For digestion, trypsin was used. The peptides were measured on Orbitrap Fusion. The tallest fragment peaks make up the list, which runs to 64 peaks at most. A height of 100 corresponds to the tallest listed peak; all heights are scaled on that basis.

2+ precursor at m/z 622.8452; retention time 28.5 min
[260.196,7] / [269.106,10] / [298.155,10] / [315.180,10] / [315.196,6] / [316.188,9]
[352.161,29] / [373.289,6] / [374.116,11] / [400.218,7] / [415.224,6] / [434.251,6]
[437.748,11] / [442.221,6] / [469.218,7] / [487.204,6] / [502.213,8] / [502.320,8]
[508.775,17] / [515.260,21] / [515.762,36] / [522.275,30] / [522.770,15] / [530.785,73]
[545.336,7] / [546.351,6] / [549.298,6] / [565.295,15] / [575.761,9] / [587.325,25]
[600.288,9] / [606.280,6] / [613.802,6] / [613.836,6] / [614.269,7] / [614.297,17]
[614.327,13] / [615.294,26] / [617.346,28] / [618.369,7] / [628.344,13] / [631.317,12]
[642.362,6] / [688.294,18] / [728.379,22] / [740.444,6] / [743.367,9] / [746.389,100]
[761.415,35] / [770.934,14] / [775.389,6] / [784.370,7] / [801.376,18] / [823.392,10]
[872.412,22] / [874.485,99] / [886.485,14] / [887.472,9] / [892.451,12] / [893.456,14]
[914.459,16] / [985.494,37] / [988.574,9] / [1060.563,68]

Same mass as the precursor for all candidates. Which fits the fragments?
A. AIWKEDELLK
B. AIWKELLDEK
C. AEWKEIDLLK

Option A.

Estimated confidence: 0.98
Ions assigned: 746.389 = y6, 874.485 = y7, 530.785 = y8 2+, 1060.563 = y8, 985.494 = b8, 522.275 = y8-NH3 2+, 617.346 = y5, 587.325 = y9 2+, 728.379 = y6-H2O, 872.412 = b7, 614.327 = parent-NH3 2+, 628.344 = b5, 374.116 = int. EDE, 437.748 = y7 2+, 315.180 = int. WK, 743.367 = b6, 502.320 = y4, 502.213 = int. KEDE, 260.196 = y2, 613.836 = parent-H2O 2+, 487.204 = int. EDEL
Likely co-fragmented peptide: DVHMTDLISGR, 2+, precursor 622.31. Ions: 352.161 = b3, 545.336 = y5, 761.415 = y7, 892.451 = y8